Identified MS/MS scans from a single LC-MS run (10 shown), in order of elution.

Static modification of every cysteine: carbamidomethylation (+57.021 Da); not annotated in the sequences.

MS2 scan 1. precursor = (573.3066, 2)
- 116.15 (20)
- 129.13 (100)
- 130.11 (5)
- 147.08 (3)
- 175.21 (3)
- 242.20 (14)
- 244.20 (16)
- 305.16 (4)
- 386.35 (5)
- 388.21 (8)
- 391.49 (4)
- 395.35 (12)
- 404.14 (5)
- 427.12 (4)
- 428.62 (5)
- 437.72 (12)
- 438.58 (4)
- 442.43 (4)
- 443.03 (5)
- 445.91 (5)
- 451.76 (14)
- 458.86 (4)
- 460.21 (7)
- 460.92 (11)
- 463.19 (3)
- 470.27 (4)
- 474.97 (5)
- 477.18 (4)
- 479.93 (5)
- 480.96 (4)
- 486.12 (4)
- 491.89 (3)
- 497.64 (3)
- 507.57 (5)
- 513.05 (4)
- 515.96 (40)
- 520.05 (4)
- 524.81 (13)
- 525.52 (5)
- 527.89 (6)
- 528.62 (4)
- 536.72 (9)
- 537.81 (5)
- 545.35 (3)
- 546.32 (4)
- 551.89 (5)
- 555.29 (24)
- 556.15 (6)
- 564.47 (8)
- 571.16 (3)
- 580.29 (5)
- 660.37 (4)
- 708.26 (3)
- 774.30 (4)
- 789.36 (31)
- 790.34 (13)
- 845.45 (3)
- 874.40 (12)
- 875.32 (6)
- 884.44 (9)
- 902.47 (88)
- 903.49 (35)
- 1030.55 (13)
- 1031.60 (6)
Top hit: KLDFRSHDK, fairly confident
Peak annotations: y1 147.08; y6 789.36; y6²⁺ 395.35; b2 242.20; b5 660.37; b7 884.44; y1-H2O 129.13; p-H2O²⁺ 564.47; y6+i 790.34

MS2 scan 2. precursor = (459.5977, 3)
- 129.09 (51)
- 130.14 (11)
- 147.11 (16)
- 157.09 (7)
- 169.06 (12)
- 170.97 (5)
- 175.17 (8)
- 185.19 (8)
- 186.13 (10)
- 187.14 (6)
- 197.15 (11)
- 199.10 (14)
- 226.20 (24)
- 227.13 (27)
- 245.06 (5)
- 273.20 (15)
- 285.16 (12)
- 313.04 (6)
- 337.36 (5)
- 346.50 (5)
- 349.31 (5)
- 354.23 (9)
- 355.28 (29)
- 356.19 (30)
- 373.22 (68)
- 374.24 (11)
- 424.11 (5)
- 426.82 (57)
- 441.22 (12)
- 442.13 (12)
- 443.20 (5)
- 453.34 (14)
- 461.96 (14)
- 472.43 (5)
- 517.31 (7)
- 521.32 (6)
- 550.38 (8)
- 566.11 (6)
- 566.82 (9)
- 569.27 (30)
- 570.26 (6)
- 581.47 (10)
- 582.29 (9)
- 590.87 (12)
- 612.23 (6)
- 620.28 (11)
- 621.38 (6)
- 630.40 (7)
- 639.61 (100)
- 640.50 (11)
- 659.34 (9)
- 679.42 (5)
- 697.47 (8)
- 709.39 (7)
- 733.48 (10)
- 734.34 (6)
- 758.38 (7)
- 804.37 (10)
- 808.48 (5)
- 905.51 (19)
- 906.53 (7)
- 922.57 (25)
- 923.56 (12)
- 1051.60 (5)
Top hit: VPEEPKKPVPEK, confident
Peak annotations: y1 147.11; y3 373.22; y5 569.27; y5²⁺ 285.16; y6 697.47; y6²⁺ 349.31; y8 922.57; y8²⁺ 461.96; y9 1051.60; y10²⁺ 590.87; y11²⁺ 639.61; y11³⁺ 426.82; b2 197.15; b7 808.48; b8 905.51; y1-H2O 129.09; y3-H2O 355.28; y3-NH3 356.19; y6-H2O 679.42; y9-H2O²⁺ 517.31; y11-H2O²⁺ 630.40; a2 169.06; y3+i 374.24; y5+i 570.26; b8+i 906.53; y8+i 923.56

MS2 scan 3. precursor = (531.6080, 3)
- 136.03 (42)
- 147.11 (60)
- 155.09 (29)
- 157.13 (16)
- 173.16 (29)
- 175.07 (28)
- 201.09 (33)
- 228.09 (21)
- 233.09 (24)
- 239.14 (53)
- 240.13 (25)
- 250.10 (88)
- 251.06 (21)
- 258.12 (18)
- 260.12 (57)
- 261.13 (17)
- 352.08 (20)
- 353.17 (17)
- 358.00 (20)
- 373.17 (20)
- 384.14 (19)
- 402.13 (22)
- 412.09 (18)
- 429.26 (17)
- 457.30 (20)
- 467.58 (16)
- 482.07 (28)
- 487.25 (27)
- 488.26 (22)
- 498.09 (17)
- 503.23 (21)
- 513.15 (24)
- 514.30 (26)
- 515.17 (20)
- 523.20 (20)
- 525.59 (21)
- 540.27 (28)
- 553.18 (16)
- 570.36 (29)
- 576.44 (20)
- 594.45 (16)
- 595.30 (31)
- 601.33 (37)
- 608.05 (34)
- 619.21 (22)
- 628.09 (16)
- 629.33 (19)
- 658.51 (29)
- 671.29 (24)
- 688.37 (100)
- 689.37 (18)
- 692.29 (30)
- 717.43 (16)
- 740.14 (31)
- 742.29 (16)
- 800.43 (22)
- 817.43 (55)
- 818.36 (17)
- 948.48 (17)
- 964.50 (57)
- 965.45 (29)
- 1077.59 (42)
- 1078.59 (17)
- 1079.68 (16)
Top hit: NYTHIFESNNLIK, confident
Peak annotations: y1 147.11; y2 260.12; y3 373.17; y4 487.25; y5 601.33; y6 688.37; y7 817.43; y8 964.50; y9 1077.59; y10²⁺ 608.05; y12²⁺ 740.14; b5 629.33; y7-NH3 800.43; a2 250.10; y11²⁺ or b11-H2O²⁺ 658.51; p-H2O³⁺ 525.59; immonium Y 136.03; y6+i 689.37; y7+i 818.36; y8+i 965.45; y9+i 1078.59

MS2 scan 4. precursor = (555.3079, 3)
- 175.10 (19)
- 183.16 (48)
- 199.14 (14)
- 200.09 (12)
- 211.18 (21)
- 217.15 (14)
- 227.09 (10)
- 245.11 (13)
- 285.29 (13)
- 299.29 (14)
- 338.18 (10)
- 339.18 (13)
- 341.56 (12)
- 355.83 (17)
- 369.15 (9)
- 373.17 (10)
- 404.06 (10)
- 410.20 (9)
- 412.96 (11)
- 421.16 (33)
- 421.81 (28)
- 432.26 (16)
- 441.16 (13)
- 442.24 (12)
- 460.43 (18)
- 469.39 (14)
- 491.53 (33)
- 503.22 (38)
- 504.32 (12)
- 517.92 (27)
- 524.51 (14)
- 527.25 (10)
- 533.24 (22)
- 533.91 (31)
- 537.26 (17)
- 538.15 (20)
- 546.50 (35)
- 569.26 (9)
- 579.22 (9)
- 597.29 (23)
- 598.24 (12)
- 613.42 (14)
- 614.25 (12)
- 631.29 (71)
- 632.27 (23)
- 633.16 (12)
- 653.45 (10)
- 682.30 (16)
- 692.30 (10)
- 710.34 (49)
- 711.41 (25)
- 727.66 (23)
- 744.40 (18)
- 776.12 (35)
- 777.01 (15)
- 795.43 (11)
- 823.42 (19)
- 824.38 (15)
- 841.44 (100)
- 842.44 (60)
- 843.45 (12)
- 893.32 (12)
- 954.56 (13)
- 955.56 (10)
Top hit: IPFQSHLPIQAAWR, confident
Peak annotations: y1 175.10; y3 432.26; y4 503.22; y5 631.29; y6 744.40; y7 841.44; y7²⁺ 421.16; y8 954.56; y9²⁺ 546.50; y12²⁺ 727.66; y13²⁺ 776.12; b2 211.18; b6 710.34; b6²⁺ 355.83; b7 823.42; b6-H2O 692.30; a2 183.16; a6 682.30; y4+i 504.32; y5+i 632.27; b6+i 711.41; y7+i 842.44; y8+i 955.56

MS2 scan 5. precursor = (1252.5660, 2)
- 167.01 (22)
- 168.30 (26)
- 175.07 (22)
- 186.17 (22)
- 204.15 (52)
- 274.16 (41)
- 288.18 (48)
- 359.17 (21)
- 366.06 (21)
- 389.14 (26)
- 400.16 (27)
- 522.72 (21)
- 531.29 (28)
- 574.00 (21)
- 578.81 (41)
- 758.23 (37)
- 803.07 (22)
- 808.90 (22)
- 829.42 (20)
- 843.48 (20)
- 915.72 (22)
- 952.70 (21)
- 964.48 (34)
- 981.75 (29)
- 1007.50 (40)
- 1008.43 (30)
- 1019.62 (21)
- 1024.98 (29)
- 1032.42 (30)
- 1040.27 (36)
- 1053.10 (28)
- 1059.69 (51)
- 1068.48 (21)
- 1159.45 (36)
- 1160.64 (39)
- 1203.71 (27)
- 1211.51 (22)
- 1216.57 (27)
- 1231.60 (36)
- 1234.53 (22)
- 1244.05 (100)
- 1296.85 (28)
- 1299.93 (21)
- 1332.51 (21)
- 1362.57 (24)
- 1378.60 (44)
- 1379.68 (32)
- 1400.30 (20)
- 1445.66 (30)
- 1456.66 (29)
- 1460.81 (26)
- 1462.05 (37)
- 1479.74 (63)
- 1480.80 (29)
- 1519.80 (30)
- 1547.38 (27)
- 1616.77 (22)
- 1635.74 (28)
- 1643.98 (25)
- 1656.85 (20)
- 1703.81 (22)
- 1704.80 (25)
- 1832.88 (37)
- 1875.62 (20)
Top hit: [-17.0265]-QQEGPMFSHTFGDTEAQVGDALR, confident
Peak annotations: y1 175.07; y2 288.18; y3 359.17; y5 531.29; y7 758.23; y8 829.42; y10 1059.69; y12 1231.60; y13 1378.60; y14 1479.74; y15 1616.77; y15²⁺ 808.90; y16 1703.81; y19²⁺ 1040.27; y20²⁺ 1068.48; b13 1445.66; y16-H2O²⁺ 843.48; b9-H2O 1007.50; b9-H2O+i 1008.43; y13+i 1379.68; y14+i 1480.80; y16+i 1704.80

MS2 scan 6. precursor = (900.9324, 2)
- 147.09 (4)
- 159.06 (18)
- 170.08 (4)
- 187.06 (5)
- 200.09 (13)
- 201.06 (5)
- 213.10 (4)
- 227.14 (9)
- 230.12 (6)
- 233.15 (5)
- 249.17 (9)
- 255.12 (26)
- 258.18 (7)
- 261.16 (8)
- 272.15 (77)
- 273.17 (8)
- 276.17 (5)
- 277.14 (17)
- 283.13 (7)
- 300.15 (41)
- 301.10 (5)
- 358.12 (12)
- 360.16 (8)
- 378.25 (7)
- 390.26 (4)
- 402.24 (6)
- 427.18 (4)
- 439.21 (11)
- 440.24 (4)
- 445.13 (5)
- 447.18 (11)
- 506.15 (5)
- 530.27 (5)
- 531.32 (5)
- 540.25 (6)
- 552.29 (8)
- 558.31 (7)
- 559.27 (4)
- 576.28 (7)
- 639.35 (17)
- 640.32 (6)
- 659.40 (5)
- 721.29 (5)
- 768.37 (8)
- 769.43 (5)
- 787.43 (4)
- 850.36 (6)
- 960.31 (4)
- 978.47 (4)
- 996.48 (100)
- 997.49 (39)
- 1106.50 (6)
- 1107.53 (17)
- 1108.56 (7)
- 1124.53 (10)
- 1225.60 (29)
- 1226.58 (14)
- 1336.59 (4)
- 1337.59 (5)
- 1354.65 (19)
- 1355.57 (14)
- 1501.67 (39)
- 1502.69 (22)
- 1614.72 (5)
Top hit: WLFETQPMESLYEK, confident
Peak annotations: y1 147.09; y2 276.17; y3 439.21; y4 552.29; y5 639.35; y6 768.37; y8 996.48; y9 1124.53; y10 1225.60; y11 1354.65; y12 1501.67; y13 1614.72; b2 300.15; b3 447.18; b4 576.28; y2-H2O 258.18; y8-H2O 978.47; y9-H2O 1106.50; y9-NH3 1107.53; y11-H2O 1336.59; y11-NH3 1337.59; b2-NH3 283.13; b4-H2O 558.31; b5-H2O 659.40; b6-H2O 787.43; a2 272.15; y3+i 440.24; y5+i 640.32; y6+i 769.43; y8+i 997.49; y9-NH3+i 1108.56; y10+i 1226.58; y11+i 1355.57; y12+i 1502.69

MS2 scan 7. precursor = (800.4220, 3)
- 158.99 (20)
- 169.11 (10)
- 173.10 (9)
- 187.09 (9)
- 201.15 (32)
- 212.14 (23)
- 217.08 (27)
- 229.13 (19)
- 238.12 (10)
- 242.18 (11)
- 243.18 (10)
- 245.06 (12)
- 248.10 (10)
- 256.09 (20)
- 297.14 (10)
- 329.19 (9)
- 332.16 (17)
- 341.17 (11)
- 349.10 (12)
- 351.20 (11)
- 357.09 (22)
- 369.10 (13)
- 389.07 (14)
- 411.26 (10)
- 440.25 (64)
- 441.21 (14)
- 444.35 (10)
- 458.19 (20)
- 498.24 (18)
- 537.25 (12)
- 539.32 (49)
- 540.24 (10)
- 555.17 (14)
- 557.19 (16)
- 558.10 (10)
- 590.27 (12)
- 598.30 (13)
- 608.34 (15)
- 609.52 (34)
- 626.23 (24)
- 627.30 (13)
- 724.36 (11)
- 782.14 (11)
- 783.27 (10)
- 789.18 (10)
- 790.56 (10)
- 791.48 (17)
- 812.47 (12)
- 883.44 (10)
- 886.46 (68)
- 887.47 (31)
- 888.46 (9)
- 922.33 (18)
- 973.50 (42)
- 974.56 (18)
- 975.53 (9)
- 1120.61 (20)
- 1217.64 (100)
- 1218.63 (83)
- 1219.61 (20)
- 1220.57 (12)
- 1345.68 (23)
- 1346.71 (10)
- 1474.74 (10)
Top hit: DLQTVPASLEGAPFSPAQAGLTTK, confident
Peak annotations: y2 248.10; y3 349.10; y6 590.27; y9 886.46; y10 973.50; y11 1120.61; y12 1217.64; y12²⁺ 609.52; y14 1345.68; y15 1474.74; y19²⁺ 922.33; b2 229.13; b3 357.09; b4 458.19; b5 557.19; b8 812.47; y3-NH3 332.16; b4-H2O 440.25; b5-H2O 539.32; a2 201.15; a3 329.19; y9+i 887.47; y10+i 974.56; y12+i 1218.63; y14+i 1346.71

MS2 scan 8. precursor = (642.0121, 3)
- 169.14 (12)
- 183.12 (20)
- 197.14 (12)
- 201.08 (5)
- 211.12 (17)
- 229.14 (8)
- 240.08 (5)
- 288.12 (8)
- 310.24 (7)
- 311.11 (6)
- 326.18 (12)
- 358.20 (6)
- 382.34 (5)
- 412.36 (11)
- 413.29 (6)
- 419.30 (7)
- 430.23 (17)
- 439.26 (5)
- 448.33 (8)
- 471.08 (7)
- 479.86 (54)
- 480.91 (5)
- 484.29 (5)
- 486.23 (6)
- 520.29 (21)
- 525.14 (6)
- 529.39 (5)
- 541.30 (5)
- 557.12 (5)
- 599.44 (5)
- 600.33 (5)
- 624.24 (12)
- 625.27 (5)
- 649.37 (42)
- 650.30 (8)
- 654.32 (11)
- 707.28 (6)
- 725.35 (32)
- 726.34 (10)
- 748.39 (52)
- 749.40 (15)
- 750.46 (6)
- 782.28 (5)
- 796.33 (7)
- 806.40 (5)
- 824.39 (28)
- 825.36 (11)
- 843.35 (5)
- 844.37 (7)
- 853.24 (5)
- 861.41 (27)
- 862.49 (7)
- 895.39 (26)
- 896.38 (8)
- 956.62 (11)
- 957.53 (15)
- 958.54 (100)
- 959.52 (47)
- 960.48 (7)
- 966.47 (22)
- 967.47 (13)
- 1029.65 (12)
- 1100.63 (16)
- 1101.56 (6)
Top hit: LGPAADEAVAAPLVETMLR, confident
Peak annotations: y2 288.12; y3 419.30; y4 520.29; y5 649.37; y6 748.39; y7 861.41; y8 958.54; y8²⁺ 479.86; y9 1029.65; y10 1100.63; b6 525.14; b7 654.32; b8 725.35; b9 824.39; b10 895.39; b10²⁺ 448.33; b11 966.47; b8-H2O 707.28; b9-H2O 806.40; b10-H2O²⁺ 439.26; a3 240.08; y5+i 650.30; b8+i 726.34; y6+i 749.40; b9+i 825.36; y7+i 862.49; b10+i 896.38; y8+i 959.52; b11+i 967.47; y10+i 1101.56

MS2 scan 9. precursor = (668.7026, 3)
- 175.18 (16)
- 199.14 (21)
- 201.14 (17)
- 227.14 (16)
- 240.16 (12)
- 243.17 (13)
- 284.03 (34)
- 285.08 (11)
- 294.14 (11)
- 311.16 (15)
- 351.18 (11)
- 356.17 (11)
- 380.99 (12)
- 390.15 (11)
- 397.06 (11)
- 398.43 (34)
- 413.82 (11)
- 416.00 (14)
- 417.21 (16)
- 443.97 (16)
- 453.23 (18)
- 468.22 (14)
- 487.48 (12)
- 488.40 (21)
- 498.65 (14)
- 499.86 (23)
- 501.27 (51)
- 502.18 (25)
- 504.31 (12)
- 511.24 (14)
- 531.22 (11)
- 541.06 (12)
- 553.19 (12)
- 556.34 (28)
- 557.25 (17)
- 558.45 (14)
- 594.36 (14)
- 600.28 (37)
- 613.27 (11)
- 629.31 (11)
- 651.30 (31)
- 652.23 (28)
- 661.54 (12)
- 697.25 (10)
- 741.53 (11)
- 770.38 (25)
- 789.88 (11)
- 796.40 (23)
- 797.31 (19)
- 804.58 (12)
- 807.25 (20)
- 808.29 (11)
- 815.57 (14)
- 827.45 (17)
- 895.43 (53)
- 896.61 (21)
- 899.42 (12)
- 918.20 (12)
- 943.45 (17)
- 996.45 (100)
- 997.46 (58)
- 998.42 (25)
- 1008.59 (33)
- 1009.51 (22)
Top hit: APAVPVGFGVIPEGLVGPGDR, confident
Peak annotations: y1 175.18; y5 501.27; y6 600.28; y8 770.38; y9 899.42; y10 996.45; y10²⁺ 498.65; b3 240.16; b9 796.40; b10 895.43; b11 1008.59; a4 311.16; b10+i 896.61; y10+i 997.46; b11+i 1009.51

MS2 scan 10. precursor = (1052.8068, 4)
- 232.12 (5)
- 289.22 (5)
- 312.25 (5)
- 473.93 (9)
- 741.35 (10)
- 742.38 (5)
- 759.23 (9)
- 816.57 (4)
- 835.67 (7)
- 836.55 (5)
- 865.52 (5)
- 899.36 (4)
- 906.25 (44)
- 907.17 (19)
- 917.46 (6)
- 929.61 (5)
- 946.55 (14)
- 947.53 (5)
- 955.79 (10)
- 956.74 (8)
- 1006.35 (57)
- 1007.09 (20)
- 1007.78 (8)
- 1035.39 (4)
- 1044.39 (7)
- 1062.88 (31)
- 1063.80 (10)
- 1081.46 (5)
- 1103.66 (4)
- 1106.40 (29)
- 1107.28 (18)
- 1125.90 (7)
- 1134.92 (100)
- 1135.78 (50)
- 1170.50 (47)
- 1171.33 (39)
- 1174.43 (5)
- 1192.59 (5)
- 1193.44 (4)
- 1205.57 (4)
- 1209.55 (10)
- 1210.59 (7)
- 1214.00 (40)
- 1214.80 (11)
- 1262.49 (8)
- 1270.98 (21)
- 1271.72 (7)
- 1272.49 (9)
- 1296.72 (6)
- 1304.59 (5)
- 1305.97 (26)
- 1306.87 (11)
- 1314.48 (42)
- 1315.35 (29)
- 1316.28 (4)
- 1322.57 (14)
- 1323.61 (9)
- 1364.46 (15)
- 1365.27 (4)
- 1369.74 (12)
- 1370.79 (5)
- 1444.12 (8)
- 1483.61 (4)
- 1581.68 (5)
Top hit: EASKEDVGTYELCVSNSAGSITVPITIIVLDRPGPPGPIR, fairly confident
Peak annotations: y9 946.55; y9²⁺ 473.93; y17²⁺ 906.25; y18²⁺ 955.79; y19²⁺ 1006.35; y20²⁺ 1062.88; y21²⁺ 1106.40; y22²⁺ 1134.92; y23²⁺ 1170.50; y24²⁺ 1214.00; y25²⁺ 1270.98; y26²⁺ 1314.48; y28²⁺ 1444.12; b7 759.23; b8 816.57; b9 917.46; b11 1209.55; b12 1322.57; b14 1581.68; y9-NH3 929.61; y13-NH3 1369.74; b7-H2O 741.35; b9-H2O 899.36; b11-NH3 1192.59; y9+i 947.53; b11-NH3+i 1193.44; b11+i 1210.59; b12+i 1323.61; y13-NH3+i 1370.79

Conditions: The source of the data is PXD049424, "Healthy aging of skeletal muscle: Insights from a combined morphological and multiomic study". The sample material stems from Homo sapiens. Sample details: material: skeletal muscle biopsy; clinical group: healthy (no neuromuscular disorder); extract: whole tissue protein lysate, tryptic digest. Proteins were subjected to digestion with trypsin. Spectra were acquired by HCD fragmentation; the instrument was Orbitrap Fusion Lumos. Fragment tolerance: 0.5 m/z.